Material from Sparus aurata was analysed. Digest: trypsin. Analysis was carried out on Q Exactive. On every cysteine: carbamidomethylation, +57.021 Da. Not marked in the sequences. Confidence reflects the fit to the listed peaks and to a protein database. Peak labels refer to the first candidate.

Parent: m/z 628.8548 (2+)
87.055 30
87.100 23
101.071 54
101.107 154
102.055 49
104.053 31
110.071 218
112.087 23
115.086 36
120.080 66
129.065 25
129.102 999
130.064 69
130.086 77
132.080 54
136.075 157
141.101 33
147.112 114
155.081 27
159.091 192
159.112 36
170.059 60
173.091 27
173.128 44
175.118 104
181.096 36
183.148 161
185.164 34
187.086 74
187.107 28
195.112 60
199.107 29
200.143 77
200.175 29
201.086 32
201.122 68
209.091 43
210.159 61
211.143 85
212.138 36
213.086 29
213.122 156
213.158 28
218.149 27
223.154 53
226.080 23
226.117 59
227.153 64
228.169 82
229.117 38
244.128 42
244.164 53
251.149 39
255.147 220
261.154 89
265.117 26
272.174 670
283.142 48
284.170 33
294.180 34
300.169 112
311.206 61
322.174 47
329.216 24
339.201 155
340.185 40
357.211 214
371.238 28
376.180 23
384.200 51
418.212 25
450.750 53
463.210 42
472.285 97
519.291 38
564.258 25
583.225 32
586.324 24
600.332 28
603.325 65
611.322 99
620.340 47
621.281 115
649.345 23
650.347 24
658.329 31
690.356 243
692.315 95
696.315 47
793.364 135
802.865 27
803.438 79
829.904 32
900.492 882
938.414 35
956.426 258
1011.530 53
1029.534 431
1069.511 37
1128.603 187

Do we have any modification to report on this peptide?
Nope.

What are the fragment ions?
175.12 = y1 +R; 371.24 = y3 +VP; 472.29 = y4 +T; 603.33 = y5 +M; 690.36 = y6 +S; 803.44 = y7 +I; 900.49 = y8 +P; 450.75 = y8 2+; 1029.53 = y9 +E; 1128.60 = y10 +V; 228.17 = b2 +KV; 357.21 = b3 +E; 1011.53 = y9-H2O; 210.16 = b2-H2O; 211.14 = b2-NH3; 339.20 = b3-H2O; 340.19 = b3-NH3; 101.11 = a1; 200.18 = a2; 329.22 = a3; 620.34 = p-NH3 2+; 173.13 = int. IS-CO; 201.12 = int. IS; 229.12 = int. VE; 102.06 = E immonium; 104.05 = M immonium; 112.09 = R-NH3 immonium

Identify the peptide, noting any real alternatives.
KVEPISMTVPR
ID confidence: 99%
Looks chimeric with: WIYTAGTSDNK, charge 2, m/z 628.30; its peaks: 147.11 = y1; 261.15 = y2; 300.17 = b2; 376.18 = y3; 463.21 = y4; 564.26 = y5; 621.28 = y6; 692.32 = y7; 793.36 = y8; 956.43 = y9; 1069.51 = y10